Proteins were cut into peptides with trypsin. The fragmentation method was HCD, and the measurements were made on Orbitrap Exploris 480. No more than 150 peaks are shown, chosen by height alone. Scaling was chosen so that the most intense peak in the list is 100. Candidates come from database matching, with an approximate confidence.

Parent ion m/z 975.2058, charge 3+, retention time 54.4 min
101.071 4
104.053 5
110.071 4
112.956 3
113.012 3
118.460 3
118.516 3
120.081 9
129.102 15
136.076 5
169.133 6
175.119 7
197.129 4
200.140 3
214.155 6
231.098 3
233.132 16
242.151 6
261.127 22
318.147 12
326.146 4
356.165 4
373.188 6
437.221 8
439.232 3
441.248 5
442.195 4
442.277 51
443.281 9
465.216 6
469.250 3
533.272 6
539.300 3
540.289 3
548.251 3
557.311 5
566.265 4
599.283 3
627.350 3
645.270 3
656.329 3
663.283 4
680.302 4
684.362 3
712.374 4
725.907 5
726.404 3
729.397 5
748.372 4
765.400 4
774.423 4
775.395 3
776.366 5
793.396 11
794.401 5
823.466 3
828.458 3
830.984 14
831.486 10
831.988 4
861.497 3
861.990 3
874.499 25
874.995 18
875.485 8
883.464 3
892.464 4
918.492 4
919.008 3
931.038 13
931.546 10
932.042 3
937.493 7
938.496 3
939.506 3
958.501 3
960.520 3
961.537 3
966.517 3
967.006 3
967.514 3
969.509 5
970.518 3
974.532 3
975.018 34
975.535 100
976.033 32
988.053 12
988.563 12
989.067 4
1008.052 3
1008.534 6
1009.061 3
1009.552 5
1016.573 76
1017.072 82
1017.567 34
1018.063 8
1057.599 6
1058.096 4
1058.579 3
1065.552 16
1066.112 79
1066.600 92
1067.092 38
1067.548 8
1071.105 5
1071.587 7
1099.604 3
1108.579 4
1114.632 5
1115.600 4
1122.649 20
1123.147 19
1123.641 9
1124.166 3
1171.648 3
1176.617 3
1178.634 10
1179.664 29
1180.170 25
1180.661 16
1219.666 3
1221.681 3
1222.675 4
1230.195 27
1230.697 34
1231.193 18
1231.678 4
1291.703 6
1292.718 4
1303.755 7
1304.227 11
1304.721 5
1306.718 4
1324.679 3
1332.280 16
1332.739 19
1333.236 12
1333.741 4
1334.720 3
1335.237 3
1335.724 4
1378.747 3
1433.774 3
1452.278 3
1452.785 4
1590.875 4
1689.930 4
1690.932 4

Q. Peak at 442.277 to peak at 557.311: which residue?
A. Observed 115.034, residue mass 115.027, matched to aspartate (D).

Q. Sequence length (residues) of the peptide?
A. 26 residues in total.

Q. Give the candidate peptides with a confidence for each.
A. M[Oxidation]LGFTNIVGNLSPLPELVLWRDPVAR
Conf.: 99%

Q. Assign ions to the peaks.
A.
- y18^2 M+1, 1017.072
- y19^2, 1066.112
- y18^2, 1016.573
- y4, 442.277
- y22^2 M+1, 1230.697
- y18^2 M+2, 1017.567
- y21^2, 1179.664
- y22^2, 1230.195
- y15^2, 874.499
- y21^2 M+1, 1180.170
- b2, 261.127
- y20^2, 1122.649
- y20^2 M+1, 1123.147
- y15^2 M+1, 874.995
- y22^2 M+2, 1231.193
- a2, 233.132
- y14^2, 830.984
- y16^2, 931.038
- y17^2 M+1, 988.563
- y17^2, 988.053
- b3, 318.147
- b7, 793.396
- y14^2 M+1, 831.486
- y16^2 M+1, 931.546
- y20^2 M+2, 1123.641
- y4 M+1, 443.281
- imm. F, 120.081
- y18^2 M+3, 1018.063
- a4, 437.221
- y1, 175.119
- y19-NH3^2, 1057.599
- b4, 465.216
- y12^2, 725.907
- b7 M+1, 794.401
- prec-NH3^3, 969.509
- b7-CH4SO, 729.397
- y5, 557.311
- y7-H2O^2, 441.248
- b7-NH3, 776.366
- imm. M, 104.053
- b2-CH4SO, 197.129
- b6, 680.302
- b8, 892.464
- b5, 566.265
- y17^2 M+2, 989.067
- y19-NH3^2 M+1, 1058.096
- y14^2 M+2, 831.988
- b6-NH3, 663.283
- a7, 765.400
- b5-H2O, 548.251
- y16^2 M+2, 932.042
- y18-NH3^2, 1008.052
- b7-H2O, 775.395
- y12^2 M+1, 726.404
- y22-NH3^2, 1221.681
- y5-H2O, 539.300
- b8-CH4SO, 828.458
- y12-NH3, 1433.774
- y5-NH3, 540.289
- b11, 1176.617
Probable co-eluting peptide: QLMLAPNNIFSPASGKPIATPTQDIILGAYFLTHTR, 4+, precursor 975.03. Ions: b2 242.151, y6 774.423, y7 937.493, y8 1008.534, y9 1065.552, y10 1178.634